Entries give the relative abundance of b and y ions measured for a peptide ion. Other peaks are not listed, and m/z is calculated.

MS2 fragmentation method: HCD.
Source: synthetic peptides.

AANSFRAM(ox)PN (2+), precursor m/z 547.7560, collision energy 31
mz=133.061, y=300, label=y1
mz=143.081, y=2200, label=b2
mz=230.114, y=10000, label=y2
mz=257.124, y=500, label=b3
mz=604.287, y=900, label=y5
mz=647.326, y=700, label=b6
mz=718.363, y=900, label=b7
mz=751.356, y=2100, label=y6
mz=838.388, y=1899, label=y7
mz=865.398, y=5898, label=b8
mz=952.431, y=2300, label=y8

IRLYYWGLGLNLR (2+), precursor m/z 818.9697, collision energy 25
mz=175.119, y=10000, label=y1
mz=270.192, y=10000, label=b2
mz=762.428, y=5000, label=y12++
mz=928.536, y=5000, label=y8
mz=1091.600, y=5000, label=y9
mz=1367.747, y=10000, label=y11
mz=1462.821, y=5000, label=b12

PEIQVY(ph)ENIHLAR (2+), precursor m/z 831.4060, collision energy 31
mz=175.119, y=2500, label=y1
mz=227.103, y=10000, label=b2
mz=246.156, y=1600, label=y2
mz=340.187, y=3999, label=b3
mz=359.240, y=1100, label=y3
mz=468.245, y=3301, label=b4
mz=496.299, y=3000, label=y4
mz=567.314, y=700, label=b5
mz=609.383, y=500, label=y5
mz=718.358, y=2300, label=y11++
mz=723.426, y=700, label=y6
mz=782.880, y=2800, label=y12++
mz=852.469, y=1801, label=y7
mz=1095.498, y=6499, label=y8
mz=1194.567, y=5801, label=y9
mz=1435.709, y=600, label=y11

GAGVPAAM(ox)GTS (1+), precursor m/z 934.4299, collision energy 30
mz=186.087, y=300, label=b3
mz=285.156, y=500, label=b4
mz=382.208, y=200, label=b5
mz=411.154, y=600, label=y4
mz=453.246, y=500, label=b6
mz=482.192, y=800, label=y5
mz=524.283, y=600, label=b7
mz=553.229, y=200, label=y6
mz=650.281, y=10000, label=y7
mz=671.318, y=400, label=b8
mz=728.340, y=200, label=b9
mz=749.350, y=200, label=y8
mz=829.387, y=400, label=b10

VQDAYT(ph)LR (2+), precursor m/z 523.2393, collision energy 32
mz=175.119, y=5098, label=y1
mz=228.134, y=8398, label=b2
mz=288.203, y=7300, label=y2
mz=316.644, y=500, label=y4++
mz=343.161, y=2800, label=b3
mz=352.162, y=400, label=y5++
mz=414.198, y=600, label=b4
mz=469.217, y=1000, label=y3
mz=632.280, y=1300, label=y4
mz=703.317, y=4199, label=y5
mz=818.344, y=10000, label=y6